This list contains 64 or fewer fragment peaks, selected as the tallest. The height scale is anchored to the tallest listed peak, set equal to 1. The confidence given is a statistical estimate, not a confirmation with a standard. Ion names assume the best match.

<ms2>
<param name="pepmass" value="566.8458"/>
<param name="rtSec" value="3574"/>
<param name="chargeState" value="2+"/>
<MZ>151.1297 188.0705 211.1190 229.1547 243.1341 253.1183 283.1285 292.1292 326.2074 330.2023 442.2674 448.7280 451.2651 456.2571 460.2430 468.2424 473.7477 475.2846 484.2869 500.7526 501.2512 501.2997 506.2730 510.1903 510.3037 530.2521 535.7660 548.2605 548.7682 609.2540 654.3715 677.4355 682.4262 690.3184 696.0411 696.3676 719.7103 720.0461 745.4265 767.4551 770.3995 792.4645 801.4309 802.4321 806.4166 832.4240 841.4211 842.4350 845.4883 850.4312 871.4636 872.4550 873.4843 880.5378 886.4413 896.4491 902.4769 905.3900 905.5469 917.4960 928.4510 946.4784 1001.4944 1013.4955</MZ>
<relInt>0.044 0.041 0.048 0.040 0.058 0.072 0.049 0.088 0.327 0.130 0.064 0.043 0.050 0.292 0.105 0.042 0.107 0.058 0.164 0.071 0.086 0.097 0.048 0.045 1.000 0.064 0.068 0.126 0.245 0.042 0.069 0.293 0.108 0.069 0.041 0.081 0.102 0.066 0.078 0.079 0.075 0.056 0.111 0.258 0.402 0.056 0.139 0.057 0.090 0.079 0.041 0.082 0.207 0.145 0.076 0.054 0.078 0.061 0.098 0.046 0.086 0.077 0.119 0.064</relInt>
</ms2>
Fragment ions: b2-17 (211.12), y3 (451.27), b4 (456.26), b8(2+) (501.30), y5 (677.44), b6 (682.43), y6 (792.46), b7 (845.49), y7 (905.55)
Top hit: ARLDLLYRL (99%)
Calculated mass: 1131.6764 Da
Mass error: +0.5 ppm
Explained intensity: 16%
Bond coverage: 6 of 8
Source protein: E3 ubiquitin-protein ligase UBR5 (UBR5, O95071)
Stretches of unproven order: A1-R2

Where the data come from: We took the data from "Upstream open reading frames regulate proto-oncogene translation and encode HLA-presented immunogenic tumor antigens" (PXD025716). The sample was taken from Homo sapiens. Sample details: material: CD34-enriched hematopoietic progenitor cells from mobilized blood; clinical group: benign (no hematological malignancy); extract: HLA class I peptides (W6/32 immunoaffinity); method: nano-LC-MS/MS, Orbitrap Fusion Lumos, CID, positive. The experiment did not involve protease digestion of the sample. The technique used to fragment the peptides was CID.